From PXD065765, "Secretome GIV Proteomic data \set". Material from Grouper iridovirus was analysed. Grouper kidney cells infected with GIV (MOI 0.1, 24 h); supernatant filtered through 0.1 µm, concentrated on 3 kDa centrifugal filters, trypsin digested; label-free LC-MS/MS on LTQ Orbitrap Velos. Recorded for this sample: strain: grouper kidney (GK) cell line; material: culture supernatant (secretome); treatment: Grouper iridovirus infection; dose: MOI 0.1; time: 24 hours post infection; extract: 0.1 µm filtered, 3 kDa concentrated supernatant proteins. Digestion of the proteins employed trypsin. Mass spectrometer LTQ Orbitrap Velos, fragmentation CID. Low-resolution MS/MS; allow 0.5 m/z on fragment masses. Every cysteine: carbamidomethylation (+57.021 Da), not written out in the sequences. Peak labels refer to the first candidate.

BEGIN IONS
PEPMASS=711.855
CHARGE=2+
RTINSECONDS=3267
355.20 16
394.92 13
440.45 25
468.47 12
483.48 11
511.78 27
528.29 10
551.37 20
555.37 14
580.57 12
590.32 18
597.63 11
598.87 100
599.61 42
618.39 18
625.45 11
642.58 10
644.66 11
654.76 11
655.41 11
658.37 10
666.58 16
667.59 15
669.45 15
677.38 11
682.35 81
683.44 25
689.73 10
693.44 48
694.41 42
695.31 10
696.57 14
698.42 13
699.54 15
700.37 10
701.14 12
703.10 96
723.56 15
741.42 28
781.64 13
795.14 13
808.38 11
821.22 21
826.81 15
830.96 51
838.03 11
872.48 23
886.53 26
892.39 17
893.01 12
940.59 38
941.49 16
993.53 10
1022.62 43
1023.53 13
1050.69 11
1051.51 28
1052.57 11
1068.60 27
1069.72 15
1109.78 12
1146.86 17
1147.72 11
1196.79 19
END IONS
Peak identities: 483.48 is b4, 551.37 is y4, 580.57 is b5-NH3, 597.63 is b5, 598.87 is y9++, 666.58 is y5, 703.10 is p-H2O++, 872.48 is b7, 940.59 is y7, 941.49 is y7 M+1, 1068.60 is y8, 1069.72 is y8 M+1, 1196.79 is y9
Proposed sequence: LIKQNCDQFEK [99%]
Calculated monoisotopic mass: 1421.6973 Da
Explained intensity: 29%
Bonds covered: 6 of 10
Organism: Bos taurus
Cleavage: one end was not made by the enzyme